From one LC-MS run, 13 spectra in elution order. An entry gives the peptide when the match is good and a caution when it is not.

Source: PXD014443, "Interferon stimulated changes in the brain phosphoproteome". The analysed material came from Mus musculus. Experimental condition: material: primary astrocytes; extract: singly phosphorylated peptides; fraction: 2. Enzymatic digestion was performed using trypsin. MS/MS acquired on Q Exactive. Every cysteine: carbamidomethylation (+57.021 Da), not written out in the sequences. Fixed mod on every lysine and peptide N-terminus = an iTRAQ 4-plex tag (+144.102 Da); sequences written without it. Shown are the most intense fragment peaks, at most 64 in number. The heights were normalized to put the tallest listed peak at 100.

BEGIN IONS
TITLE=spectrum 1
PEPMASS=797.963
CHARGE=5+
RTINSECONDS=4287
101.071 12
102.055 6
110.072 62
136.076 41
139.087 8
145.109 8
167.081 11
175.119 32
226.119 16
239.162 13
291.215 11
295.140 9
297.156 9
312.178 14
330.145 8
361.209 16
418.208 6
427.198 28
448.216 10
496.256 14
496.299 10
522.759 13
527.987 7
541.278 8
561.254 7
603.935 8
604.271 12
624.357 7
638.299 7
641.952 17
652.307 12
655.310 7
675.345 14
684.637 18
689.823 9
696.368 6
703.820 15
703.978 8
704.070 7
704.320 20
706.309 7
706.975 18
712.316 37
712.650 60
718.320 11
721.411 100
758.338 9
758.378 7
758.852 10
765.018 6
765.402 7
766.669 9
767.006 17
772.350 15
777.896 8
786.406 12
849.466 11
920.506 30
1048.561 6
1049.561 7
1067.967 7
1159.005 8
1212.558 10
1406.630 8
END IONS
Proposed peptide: SSEPVREDSSGMHHENQTYPPYS(+79.97)PQAQPQAIHR at M+1 [weak]; else SSEPVREDSSGMHHENQTYPPY(+79.97)SPQAQPQAIHR at M+1 [very weak]; else SSEPVREDSSGMHHENQTY(+79.97)PPYSPQAQPQAIHR at M+1 [very weak]; else SSEPVREDSSGMHHENQT(+79.97)YPPYSPQAQPQAIHR at M+1 [very weak]
Protein: Tight junction protein 1 (Tjp1, P39447)
Protein positions: 877-909
Annotation for the leading candidate:
175.12 y1
312.18 y2
496.30 y4
624.36 y5
721.41 y6
361.21 y6 2+
849.47 y7
920.51 y8
1048.56 y9
448.22 b3
522.76 b8 2+
638.30 b11 2+
1406.63 b12
703.82 b12 2+
772.35 b13 2+
603.94 b15 3+
641.95 b16 3+
684.64 b17 3+
718.32 b18 3+
786.41 y14-H3PO4 2+
1212.56 y20-H2O 2+
1067.97 b18-H2O 2+
226.12 internal PQ
297.16 internal PQA
101.07 Q immonium
102.06 E immonium
110.07 H immonium
136.08 Y immonium
145.11 cleaved tag
604.27 b15 3+ M+1
704.32 b12 2+ M+1
1049.56 y9 M+1

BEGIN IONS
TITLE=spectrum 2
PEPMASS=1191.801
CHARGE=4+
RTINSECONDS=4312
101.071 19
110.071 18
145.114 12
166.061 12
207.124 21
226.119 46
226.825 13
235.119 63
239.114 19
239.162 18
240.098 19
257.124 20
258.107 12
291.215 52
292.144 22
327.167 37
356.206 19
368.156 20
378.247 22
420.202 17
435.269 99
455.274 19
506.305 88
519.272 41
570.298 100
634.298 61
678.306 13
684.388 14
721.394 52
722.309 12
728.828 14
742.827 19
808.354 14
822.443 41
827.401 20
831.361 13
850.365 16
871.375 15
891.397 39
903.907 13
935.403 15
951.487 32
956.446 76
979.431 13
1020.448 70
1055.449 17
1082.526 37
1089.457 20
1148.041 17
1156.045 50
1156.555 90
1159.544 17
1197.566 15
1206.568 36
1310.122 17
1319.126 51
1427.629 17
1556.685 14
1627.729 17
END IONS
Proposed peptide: M(+15.99)QVDQEEPHTEEQQQQPQTPAENKAESEEMETSQAGSK at M+2 [strong]
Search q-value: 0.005
Protein: Heat shock 70 kDa protein 4 (Hspa4, Q61316)
Protein positions: 522-559
Annotation:
291.22 y1
378.25 y2
435.27 y3
506.31 y4
721.39 y6
822.44 y7
951.49 y8
1082.53 y9
1427.63 y12
1556.69 y13
1627.73 y14
1156.05 y19 2+
1206.57 y20 2+
1319.13 y22 2+
292.14 b1
420.20 b2
519.27 b3
634.30 b4
891.40 b6
1020.45 b7
678.31 b10 2+
742.83 b11 2+
871.38 b13 2+
935.40 b14 2+
1197.57 y20-H2O 2+
1310.12 y22-H2O 2+
356.21 b2-CH4SO
455.27 b3-CH4SO
570.30 b4-CH4SO
827.40 b6-CH4SO
956.45 b7-CH4SO
207.12 internal PH-CO
226.12 internal QP
235.12 internal PH
239.11 internal HT
240.10 internal QE-H2O
257.12 internal QQ
258.11 internal QE
327.17 internal PQT
368.16 internal HTE
722.31 internal PHTEEQ
101.07 Q immonium
110.07 H immonium
1156.56 y19 2+ M+1

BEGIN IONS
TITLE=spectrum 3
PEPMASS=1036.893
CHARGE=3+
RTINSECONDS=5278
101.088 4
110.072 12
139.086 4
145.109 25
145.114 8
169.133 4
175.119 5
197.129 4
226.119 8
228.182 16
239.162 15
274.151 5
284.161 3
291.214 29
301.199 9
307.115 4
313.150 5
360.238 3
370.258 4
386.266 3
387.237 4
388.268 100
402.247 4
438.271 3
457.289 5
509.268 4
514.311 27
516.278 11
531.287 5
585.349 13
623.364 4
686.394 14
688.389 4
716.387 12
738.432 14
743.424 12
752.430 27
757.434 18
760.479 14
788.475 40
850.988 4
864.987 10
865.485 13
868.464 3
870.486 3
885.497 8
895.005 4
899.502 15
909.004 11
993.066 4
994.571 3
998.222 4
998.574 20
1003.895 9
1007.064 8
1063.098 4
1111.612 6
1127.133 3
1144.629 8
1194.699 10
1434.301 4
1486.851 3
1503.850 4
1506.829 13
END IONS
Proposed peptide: ELEKPMQSKPQSPVIQATAGS(+79.97)PK at M+1 [very strong]
Protein: Brefeldin A-inhibited guanine nucleotide-exchange protein 2 (Arfgef2, A2A5R2)
Protein positions: 207-229
Annotation:
291.21 y1
388.27 y2
274.15 b1
387.24 b2
516.28 b3
788.48 b4
1144.63 b7
1503.85 b9
752.43 b9 2+
864.99 b11 2+
1063.10 b15 2+
1127.13 b16 2+
370.26 y2-H2O
457.29 y3-H3PO4
514.31 y4-H3PO4
585.35 y5-H3PO4
686.39 y6-H3PO4
757.43 y7-H3PO4
885.50 y8-H3PO4
1194.70 y11-H3PO4
1506.83 y14-H3PO4
1111.61 y19-H3PO4 2+
743.42 b9-H2O 2+
899.50 b12-H2O 2+
760.48 a4
1003.90 parent-H3PO4 3+
169.13 internal PV-CO
197.13 internal PV
226.12 internal PQ
284.16 internal SPV
313.15 internal PQS
360.24 internal SK
402.25 internal EK
438.27 internal PVIQ
509.27 internal PQSPV
716.39 internal PMQSK
145.11 cleaved tag
865.49 b11 2+ M+1

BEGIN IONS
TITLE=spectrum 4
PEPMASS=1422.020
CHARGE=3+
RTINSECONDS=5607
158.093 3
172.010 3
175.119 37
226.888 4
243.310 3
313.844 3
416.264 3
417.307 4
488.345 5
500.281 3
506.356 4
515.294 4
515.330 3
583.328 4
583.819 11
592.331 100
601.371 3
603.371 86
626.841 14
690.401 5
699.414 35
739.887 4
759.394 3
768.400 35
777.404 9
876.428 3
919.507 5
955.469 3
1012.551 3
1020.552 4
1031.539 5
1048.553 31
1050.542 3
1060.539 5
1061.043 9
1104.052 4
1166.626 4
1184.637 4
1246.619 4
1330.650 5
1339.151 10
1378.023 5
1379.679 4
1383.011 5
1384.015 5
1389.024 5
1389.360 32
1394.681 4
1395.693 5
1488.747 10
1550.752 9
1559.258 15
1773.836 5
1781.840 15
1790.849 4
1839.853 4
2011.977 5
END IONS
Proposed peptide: KANSTQEPSQQPASSGASPLSASEGPES(+79.97)PGSSRPSVAGLR at M+2 [strong]
Protein: PDZ and LIM domain protein 5 (Pdlim5, Q8CI51)
Protein positions: 305-344
Annotation:
175.12 y1
416.26 y4
515.33 y5
699.41 y7
515.29 y10 2+
592.33 y12 2+
417.31 b1
488.35 b2
158.09 y1-NH3
1012.55 y10-NH3
1166.63 y12-NH3
583.33 y12-H2O 2+
583.82 y12-NH3 2+
626.84 y13-H3PO4 2+
739.89 y15-H3PO4 2+
768.40 y16-H3PO4 2+
955.47 y20-H3PO4 2+
1060.54 y22-H3PO4 2+
1104.05 y23-H3PO4 2+
1559.26 y33-H3PO4 2+
1061.04 y22-H3PO4 2+ M+1

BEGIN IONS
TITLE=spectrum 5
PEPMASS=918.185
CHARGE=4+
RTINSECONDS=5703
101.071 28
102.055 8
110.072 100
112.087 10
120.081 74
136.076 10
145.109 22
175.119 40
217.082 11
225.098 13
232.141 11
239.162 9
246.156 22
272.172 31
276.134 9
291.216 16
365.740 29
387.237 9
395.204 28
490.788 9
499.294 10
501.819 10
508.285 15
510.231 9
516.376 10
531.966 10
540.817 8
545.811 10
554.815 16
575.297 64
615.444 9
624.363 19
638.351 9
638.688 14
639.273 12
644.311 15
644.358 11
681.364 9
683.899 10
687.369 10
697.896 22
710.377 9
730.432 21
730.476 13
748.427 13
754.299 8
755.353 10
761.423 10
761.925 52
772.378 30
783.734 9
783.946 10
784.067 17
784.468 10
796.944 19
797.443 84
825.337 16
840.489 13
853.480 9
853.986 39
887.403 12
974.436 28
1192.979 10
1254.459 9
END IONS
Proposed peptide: KTPDKMNFQAIHSESSDTFSDQS(+79.97)PTMAR at M+1 [very strong]
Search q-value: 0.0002
Protein: Phosphatidate phosphatase LPIN1 (Lpin1, Q91ZP3)
Protein positions: 334-361
Annotation:
175.12 y1
246.16 y2
575.30 y5
730.43 b4
501.82 b5 2+
624.36 b7 2+
697.90 b8 2+
761.93 b9 2+
508.29 b9 3+
797.44 b10 2+
531.97 b10 3+
853.99 b11 2+
644.36 b13 3+
687.37 b14 3+
783.73 b17 3+
772.38 y7-H3PO4
887.40 y8-H3PO4
974.44 y9-H3PO4
217.08 internal SE
225.10 internal HS
276.13 internal FQ
101.07 Q immonium
102.06 E immonium
110.07 H immonium
112.09 R-NH3 immonium
120.08 F immonium
145.11 cleaved tag
784.07 b17 3+ M+1

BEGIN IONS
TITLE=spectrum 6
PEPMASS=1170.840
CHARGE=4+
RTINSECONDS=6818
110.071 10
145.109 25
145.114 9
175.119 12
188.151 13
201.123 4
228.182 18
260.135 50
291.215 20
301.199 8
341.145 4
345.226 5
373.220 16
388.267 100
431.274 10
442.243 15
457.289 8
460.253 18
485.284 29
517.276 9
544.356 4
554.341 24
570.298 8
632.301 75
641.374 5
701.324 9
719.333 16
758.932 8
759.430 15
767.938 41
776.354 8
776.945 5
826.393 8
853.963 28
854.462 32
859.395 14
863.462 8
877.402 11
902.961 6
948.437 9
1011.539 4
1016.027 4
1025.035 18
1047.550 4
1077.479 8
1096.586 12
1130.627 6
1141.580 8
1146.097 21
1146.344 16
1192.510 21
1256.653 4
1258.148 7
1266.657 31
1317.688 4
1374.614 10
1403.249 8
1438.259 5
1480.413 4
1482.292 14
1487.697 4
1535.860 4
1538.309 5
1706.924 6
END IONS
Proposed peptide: DLSGDSGTAEDLSLLSAKPQDVGTLDGDQRHEAKSPS(+79.97)PK at M+2 [strong]
Protein: Opioid growth factor receptor (Ogfr, Q99PG2)
Protein positions: 325-363
Annotation:
291.22 y1
388.27 y2
1011.54 y6
260.14 b1
373.22 b2
460.25 b3
517.28 b4
632.30 b5
719.33 b6
776.35 b7
877.40 b8
948.44 b9
1077.48 b10
1192.51 b11
1025.04 b18 2+
457.29 y3-H3PO4
554.34 y4-H3PO4
641.37 y5-H3PO4
767.94 y11-H3PO4 2+
1706.92 y13-H3PO4
853.96 y13-H3PO4 2+
1096.59 y18-H3PO4 2+
1266.66 y21-H3PO4 2+
442.24 b3-H2O
701.32 b6-H2O
859.40 b8-H2O
1374.61 b13-H2O
1487.70 b14-H2O
1016.03 b18-H2O 2+
345.23 a2
201.12 internal LS
341.15 internal PQD
431.27 internal SAK
544.36 internal LSAK
110.07 H immonium
145.11 cleaved tag
854.46 y13-H3PO4 2+ M+1

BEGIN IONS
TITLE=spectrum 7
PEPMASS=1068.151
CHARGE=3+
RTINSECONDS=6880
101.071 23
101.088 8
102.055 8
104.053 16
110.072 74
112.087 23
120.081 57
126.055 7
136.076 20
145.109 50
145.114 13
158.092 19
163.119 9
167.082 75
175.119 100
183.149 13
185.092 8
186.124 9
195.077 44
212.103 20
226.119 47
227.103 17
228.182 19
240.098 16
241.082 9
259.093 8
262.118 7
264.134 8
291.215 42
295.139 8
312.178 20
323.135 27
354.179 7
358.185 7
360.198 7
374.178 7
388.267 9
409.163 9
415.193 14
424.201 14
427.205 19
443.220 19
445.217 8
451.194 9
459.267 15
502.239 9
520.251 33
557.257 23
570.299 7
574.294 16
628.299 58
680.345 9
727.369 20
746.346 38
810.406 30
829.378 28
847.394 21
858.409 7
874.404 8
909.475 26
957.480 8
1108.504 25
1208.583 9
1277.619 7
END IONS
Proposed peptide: SGSSGPETFNVGSM(+15.99)PS(+79.97)PQQQVMVGQMHR at M+2 [moderate]; else SGSSGPETFNVGS(+79.97)M(+15.99)PSPQQQVMVGQMHR at M+2 [very weak]
Protein: Talin-2 (Tln2, Q71LX4)
Protein positions: 459-486
Annotation for the leading candidate:
175.12 y1
312.18 y2
443.22 y3
628.30 y5
727.37 y6
858.41 y7
957.48 y8
520.25 b5
746.35 b7
847.39 b8
1108.50 b10
158.09 y1-NH3
358.19 b3-H2O
445.22 b4-H2O
502.24 b5-H2O
829.38 b8-H2O
226.12 internal PQ
227.10 internal PE
262.12 internal FN
354.18 internal PQQ
101.07 Q immonium
102.06 E immonium
104.05 M immonium
110.07 H immonium
112.09 R-NH3 immonium
120.08 F immonium
145.11 cleaved tag

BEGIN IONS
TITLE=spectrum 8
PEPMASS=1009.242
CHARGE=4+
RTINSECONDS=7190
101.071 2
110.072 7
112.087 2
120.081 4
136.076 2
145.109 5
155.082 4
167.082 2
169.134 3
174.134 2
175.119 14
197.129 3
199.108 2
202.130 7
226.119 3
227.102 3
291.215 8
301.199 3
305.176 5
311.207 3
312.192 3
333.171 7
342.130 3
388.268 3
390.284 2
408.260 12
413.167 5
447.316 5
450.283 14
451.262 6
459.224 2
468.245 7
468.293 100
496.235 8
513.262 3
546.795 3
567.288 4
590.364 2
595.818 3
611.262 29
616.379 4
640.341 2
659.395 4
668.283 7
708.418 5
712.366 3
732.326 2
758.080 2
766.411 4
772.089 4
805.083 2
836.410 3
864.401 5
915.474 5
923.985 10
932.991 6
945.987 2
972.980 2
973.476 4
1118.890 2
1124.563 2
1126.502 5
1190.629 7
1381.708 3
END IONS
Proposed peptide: GMYDGPVFDLTTT(+79.97)PKGGTPAGSTRGS(+79.97)PTRPNPPVR at M+1 [very weak]; else GMYDGPVFDLTTTPKGGT(+79.97)PAGSTRGS(+79.97)PTRPNPPVR at M+1 [very weak]; else GMYDGPVFDLTTT(+79.97)PKGGT(+79.97)PAGSTRGSPTRPNPPVR at M+1 [very weak]; else GMYDGPVFDLTTTPKGGTPAGS(+79.97)TRGS(+79.97)PTRPNPPVR at M+1 [very weak]
Annotation for the leading candidate:
175.12 y1
468.29 y4
202.13 b1
333.17 b2
496.24 b3
611.26 b4
668.28 b5
864.40 b7
1126.50 b9
450.28 y4-H2O
451.26 y4-NH3
174.13 a1
305.18 a2
468.25 a3
836.41 a7
155.08 internal GP
169.13 internal PV-CO
197.13 internal PV
199.11 internal TP
226.12 internal PAG
459.22 internal PVFD
112.09 R-NH3 immonium
120.08 F immonium
136.08 Y immonium
145.11 cleaved tag

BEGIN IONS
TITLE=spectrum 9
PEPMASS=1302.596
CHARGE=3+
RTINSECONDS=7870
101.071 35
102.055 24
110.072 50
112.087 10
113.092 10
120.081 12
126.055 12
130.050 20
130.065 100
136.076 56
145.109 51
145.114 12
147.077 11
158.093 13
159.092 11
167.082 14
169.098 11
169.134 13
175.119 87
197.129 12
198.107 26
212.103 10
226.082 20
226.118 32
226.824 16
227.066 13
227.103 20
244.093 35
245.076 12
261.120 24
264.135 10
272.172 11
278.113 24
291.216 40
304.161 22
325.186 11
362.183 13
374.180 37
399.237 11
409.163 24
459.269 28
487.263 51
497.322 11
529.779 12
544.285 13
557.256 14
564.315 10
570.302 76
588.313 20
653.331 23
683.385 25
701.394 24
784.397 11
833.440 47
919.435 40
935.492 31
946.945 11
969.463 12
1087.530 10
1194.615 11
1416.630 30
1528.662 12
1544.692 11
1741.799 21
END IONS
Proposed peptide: RPYTGNPQYTYNNWS(+79.97)PPVQSNETSNGYFLER at M+2 [weak]; else RPYTGNPQY(+79.97)TYNNWSPPVQSNETSNGYFLER at M+2 [very weak]; else RPYTGNPQYTY(+79.97)NNWSPPVQSNETSNGYFLER at M+2 [very weak]; else RPYTGNPQYT(+79.97)YNNWSPPVQSNETSNGYFLER at M+2 [very weak]
Protein: Ubiquitin carboxyl-terminal hydrolase 9X (Usp9x, P70398)
Protein positions: 2429-2459
Annotation for the leading candidate:
175.12 y1
304.16 y2
564.32 y4
784.40 y6
1416.63 y12
1544.69 y13
919.44 y16 2+
833.44 b6
529.78 b8 2+
158.09 y1-NH3
399.24 y3-H2O
701.39 b5-H2O
653.33 b10-NH3 2+
325.19 internal PVQ
101.07 Q immonium
102.06 E immonium
112.09 R-NH3 immonium
120.08 F immonium
136.08 Y immonium
159.09 W immonium
145.11 cleaved tag

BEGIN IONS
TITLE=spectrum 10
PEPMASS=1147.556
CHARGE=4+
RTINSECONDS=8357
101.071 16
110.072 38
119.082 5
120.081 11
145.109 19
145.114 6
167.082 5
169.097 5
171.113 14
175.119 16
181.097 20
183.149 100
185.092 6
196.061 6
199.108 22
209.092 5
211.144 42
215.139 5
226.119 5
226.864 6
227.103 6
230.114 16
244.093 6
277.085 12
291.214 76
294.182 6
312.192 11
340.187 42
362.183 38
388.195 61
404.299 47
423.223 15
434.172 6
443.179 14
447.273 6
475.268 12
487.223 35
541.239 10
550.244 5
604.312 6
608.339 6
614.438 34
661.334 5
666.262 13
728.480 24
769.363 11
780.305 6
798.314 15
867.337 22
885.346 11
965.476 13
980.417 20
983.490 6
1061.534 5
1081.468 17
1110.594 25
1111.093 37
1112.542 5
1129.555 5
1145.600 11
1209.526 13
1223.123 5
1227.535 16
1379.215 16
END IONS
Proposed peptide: SSS(+79.97)PTNSLTQPIEM(+15.99)PTLSSS(+79.97)PTEERPTVGPGQQDNPLLK at M+2 [very weak]; else SS(+79.97)SPTNSLTQPIEM(+15.99)PTLSSS(+79.97)PTEERPTVGPGQQDNPLLK at M+2 [very weak]; else SSS(+79.97)PTNSLTQPIEM(+15.99)PTLS(+79.97)SSPTEERPTVGPGQQDNPLLK at M+2 [very weak]; else SSS(+79.97)PTNSLTQPIEM(+15.99)PTLSS(+79.97)SPTEERPTVGPGQQDNPLLK at M+2 [very weak]
Annotation for the leading candidate:
291.21 y1
404.30 y2
614.44 y4
728.48 y5
1110.59 y19 2+
798.31 b6
885.35 b7
1227.54 b10
388.20 b3-H3PO4
666.26 b5-H2O
780.31 b6-H2O
867.34 b7-H2O
980.42 b8-H2O
1081.47 b9-H2O
1129.56 b10-H3PO4
1209.53 b10-H2O
294.18 internal PTL-H2O
312.19 internal PTL
340.19 internal PIE
487.22 internal PIEM(+15.99)
101.07 Q immonium
145.11 cleaved tag
1111.09 y19 2+ M+1

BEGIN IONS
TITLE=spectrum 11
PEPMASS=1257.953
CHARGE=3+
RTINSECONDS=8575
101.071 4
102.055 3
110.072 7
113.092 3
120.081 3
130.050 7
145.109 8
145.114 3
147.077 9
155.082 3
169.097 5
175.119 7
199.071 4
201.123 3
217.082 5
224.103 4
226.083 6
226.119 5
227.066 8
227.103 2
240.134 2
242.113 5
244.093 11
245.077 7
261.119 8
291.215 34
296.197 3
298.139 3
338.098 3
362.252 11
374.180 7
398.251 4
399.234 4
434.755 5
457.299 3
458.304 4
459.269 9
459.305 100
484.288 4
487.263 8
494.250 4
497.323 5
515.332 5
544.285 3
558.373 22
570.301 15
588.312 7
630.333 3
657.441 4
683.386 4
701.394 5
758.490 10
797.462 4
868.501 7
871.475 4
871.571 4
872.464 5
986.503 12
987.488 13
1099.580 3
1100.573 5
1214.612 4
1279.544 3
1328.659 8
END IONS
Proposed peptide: RAEQ(+0.98)IEDINNT(+79.97)GTESASEEGDDSLLITVVPAK at M+1 [moderate]; else RAEQIEDINNTGTESASEEGDDS(+79.97)LLITVVPAK at M+2 [very weak]
Annotation for the leading candidate:
291.22 y1
362.25 y2
459.31 y3
558.37 y4
657.44 y5
758.49 y6
871.57 y7
630.33 b4
872.46 b6
987.49 b7
494.25 b7 2+
1100.57 b8
1214.61 b9
1328.66 b10
169.10 internal PA
199.07 internal ES-H2O
201.12 internal SL
217.08 internal ES
227.07 internal ED-H2O
245.08 internal ED
296.20 internal VVP
102.06 E immonium
145.11 cleaved tag

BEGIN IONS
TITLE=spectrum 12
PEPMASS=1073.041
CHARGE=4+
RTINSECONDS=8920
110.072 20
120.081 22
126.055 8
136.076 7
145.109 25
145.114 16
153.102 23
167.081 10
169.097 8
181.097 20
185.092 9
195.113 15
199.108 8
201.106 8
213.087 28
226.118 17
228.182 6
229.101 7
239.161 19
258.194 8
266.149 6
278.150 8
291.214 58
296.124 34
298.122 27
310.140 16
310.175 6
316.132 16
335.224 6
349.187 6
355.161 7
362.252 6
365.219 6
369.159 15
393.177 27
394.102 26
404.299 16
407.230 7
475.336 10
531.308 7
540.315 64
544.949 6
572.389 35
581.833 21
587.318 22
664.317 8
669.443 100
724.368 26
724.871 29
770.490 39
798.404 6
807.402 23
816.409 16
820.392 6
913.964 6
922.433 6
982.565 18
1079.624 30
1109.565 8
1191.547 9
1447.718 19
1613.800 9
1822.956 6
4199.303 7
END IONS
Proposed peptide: IPQEPRPSPEGDPSPPPPPTPMSALVPDT(+79.97)PPDTPPALK at M+1 [moderate]; else IPQEPRPSPEGDPSPPPPPTPMS(+79.97)ALVPDTPPDTPPALK at M+1 [very weak]
Protein: MAP7 domain-containing protein 1 (Map7d1, A2AJI0)
Protein positions: 21-58
Annotation for the leading candidate:
291.21 y1
404.30 y2
475.34 y3
572.39 y4
669.44 y5
335.22 y5 2+
770.49 y6
982.57 y8
1079.62 y9
540.32 y9 2+
258.19 b1
1447.72 b12
724.37 b12 2+
816.41 b14 2+
1109.57 b20 2+
531.31 y9-H2O 2+
581.83 y10-H3PO4 2+
1613.80 b14-H2O
807.40 b14-H2O 2+
167.08 internal PS-H2O
169.10 internal PA
181.10 internal PT-H2O
185.09 internal PS
195.11 internal PP
199.11 internal PT
201.11 internal PM-CO
213.09 internal DP
226.12 internal PQ
229.10 internal PM
266.15 internal PPA
298.12 internal PMS-H2O
310.14 internal PPD
316.13 internal PMS
355.16 internal PQE
394.10 internal PDT(+79.97)
587.32 internal PPPPPT
145.11 cleaved tag
724.87 b12 2+ M+1

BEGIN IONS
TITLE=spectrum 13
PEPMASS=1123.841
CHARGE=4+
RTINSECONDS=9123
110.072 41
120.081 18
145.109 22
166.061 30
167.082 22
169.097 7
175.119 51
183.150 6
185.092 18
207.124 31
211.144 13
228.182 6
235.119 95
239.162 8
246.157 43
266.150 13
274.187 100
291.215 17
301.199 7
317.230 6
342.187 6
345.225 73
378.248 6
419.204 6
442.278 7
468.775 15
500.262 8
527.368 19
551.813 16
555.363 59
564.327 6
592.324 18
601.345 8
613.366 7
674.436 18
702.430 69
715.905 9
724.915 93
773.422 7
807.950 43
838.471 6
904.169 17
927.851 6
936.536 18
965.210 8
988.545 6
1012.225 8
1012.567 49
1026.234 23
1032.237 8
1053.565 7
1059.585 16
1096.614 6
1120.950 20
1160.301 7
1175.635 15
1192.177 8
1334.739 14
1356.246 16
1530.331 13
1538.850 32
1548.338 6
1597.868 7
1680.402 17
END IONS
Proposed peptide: TVPLFPHPS(+79.97)VPSLSPTESKPALQPS(+79.97)PPTSPVRTPLEVR at M+1 [moderate]
Annotation:
175.12 y1
274.19 y2
613.37 y5
724.92 y13 2+
246.16 b1
345.23 b2
442.28 b3
555.36 b4
702.43 b5
936.54 b7
468.78 b7 2+
1334.74 y12-NH3
715.91 y13-H2O 2+
807.95 y15-H3PO4 2+
1012.57 y19-H3PO4 2+
1192.18 y21-H3PO4 2+
551.81 b9-H3PO4 2+
601.35 b10-H3PO4 2+
317.23 a2
527.37 a4
674.44 a5
167.08 internal PS-H2O
169.10 internal PA
183.15 internal PL-CO
185.09 internal PS
207.12 internal PH-CO
211.14 internal PL
235.12 internal PH
592.32 internal PLFPH
110.07 H immonium
120.08 F immonium
145.11 cleaved tag